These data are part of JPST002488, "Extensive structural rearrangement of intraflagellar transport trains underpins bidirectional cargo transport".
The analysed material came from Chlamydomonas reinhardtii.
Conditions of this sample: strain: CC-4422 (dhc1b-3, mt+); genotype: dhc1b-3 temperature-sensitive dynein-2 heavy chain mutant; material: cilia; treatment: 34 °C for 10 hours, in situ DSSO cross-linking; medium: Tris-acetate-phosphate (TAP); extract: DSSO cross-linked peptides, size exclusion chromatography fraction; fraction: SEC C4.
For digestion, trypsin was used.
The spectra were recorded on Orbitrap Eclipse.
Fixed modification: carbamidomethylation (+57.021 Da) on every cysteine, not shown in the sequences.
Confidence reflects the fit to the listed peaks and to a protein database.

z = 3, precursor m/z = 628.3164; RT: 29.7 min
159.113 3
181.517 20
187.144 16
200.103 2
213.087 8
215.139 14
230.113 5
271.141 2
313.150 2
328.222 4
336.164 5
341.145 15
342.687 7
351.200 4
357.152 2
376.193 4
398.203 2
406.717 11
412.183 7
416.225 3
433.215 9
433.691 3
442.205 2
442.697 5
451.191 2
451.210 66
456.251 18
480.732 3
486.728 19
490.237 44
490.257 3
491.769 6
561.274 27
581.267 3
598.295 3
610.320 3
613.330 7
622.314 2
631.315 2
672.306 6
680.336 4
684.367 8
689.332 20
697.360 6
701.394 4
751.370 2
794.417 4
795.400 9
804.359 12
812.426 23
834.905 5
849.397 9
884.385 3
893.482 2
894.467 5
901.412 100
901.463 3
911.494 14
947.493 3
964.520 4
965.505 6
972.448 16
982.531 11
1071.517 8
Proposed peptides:
1) TLLGNNAQVAPDQAGGGSGR, 0.99
Calculated mass: 1881.9293 Da
Precursor error: -1.0 ppm
Protein match: Protein kinase domain-containing protein (CHLRE_14g626466v5, A0A2K3CYC2)
Protein positions: 427-446
Neutral mass: 1881.927 Da
Peak assignments:
187.14  a2
213.09  internal PD
215.14  b2
328.22  b3
336.16  y8-H2O^2+
341.15  internal PDQ
357.15  internal GNNA
376.19  y4
412.18  internal APDQ
433.22  y5
442.21  y10-H2O^2+
442.70  y10-NH3^2+
451.21  y10^2+
486.73  y11^2+
490.24  y6
561.27  y7
613.33  b6
622.31  precursor-H2O^3+
672.31  y8-NH3
684.37  b7
689.33  y8
794.42  b8-H2O
795.40  b8-NH3
804.36  y9
812.43  b8
834.91  y18^2+
884.39  y10-NH3
893.48  b9-H2O
894.47  b9-NH3
901.41  y10
911.49  b9
964.52  b10-H2O
965.51  b10-NH3
972.45  y11
982.53  b10
1071.52  y12
Likely also present: AGAAAPLSPVSPSGSGASPSGR/3 at m/z 627.65, with b3 200.10, b4 271.14, y4 416.23, y7 631.32